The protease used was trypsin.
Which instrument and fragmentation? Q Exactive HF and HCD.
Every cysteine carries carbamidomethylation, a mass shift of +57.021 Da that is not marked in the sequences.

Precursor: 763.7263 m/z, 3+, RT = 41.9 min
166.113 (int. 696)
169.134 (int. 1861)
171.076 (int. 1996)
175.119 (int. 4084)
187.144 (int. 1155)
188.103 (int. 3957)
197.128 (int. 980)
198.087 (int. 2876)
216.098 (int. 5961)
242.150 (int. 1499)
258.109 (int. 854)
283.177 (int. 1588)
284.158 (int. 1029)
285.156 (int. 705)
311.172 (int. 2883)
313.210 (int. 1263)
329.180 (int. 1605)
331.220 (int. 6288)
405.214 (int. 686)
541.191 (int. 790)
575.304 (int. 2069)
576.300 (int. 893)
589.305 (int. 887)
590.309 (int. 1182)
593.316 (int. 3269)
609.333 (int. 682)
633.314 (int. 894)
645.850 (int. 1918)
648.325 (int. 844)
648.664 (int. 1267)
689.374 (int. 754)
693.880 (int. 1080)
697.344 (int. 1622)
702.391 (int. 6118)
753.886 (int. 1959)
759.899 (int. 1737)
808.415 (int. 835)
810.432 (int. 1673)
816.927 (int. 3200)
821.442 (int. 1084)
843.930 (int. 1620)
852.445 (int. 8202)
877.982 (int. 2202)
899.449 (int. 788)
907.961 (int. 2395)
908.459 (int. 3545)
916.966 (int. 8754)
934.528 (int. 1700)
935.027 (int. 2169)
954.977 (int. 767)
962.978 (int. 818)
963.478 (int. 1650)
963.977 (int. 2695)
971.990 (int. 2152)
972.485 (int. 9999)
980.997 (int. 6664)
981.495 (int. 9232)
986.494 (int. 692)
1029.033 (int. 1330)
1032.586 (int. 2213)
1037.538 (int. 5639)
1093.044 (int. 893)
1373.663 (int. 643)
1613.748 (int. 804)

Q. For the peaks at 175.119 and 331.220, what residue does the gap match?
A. Peak-to-peak difference 156.101; matches arginine (R), residue mass 156.101.

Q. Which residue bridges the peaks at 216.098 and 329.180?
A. A residue mass of 113.084, that of leucine or isoleucine (L/I), matches the observed gap of 113.082.

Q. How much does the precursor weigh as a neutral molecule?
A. 2288.157 Da = 3 × (m/z − 1.00728).

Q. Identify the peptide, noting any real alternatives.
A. NTLQEANDILNNLKDFDRR
Certainty: almost certain

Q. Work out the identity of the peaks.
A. y2 2+ at 166.113 | y1 at 175.119 | a2 at 188.103 | b2-H2O at 198.087 | b2 at 216.098 | int(LQ) at 242.150 | int(QE) at 258.109 | b3-H2O at 311.172 | y2-H2O at 313.210 | b3 at 329.180 | y2 at 331.220 | y4-H2O at 575.304 | y9 2+ at 589.305 | y4 at 593.316 | y10 2+ at 645.850 | y11-NH3 2+ at 693.880 | y11 2+ at 702.391 | y12 2+ at 759.899 | y13-NH3 2+ at 808.415 | y13 2+ at 816.927 | y14-NH3 2+ at 843.930 | y14 2+ at 852.445 | y15-H2O 2+ at 907.961 | y15-NH3 2+ at 908.459 | y15 2+ at 916.966 | y16-H2O 2+ at 971.990 | y16-NH3 2+ at 972.485 | y16 2+ at 980.997 | y16 2+ isotope at 981.495 | y17-NH3 2+ at 1029.033 | y17 2+ at 1037.538

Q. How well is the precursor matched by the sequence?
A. Since the calculated m/z is 763.7243, the error works out to +2.7 ppm.

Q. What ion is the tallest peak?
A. The peak at m/z 972.485 is y16-NH3 2+: the last 16 residues (QEANDILNNLKDFDRR), charge 2+ after loss of ammonia.

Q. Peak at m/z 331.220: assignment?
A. The ion at m/z 331.220 is y2, corresponding to the last 2 residues (RR), charge 1+.

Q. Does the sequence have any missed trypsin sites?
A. Count: 2. Location: after K14 and R18.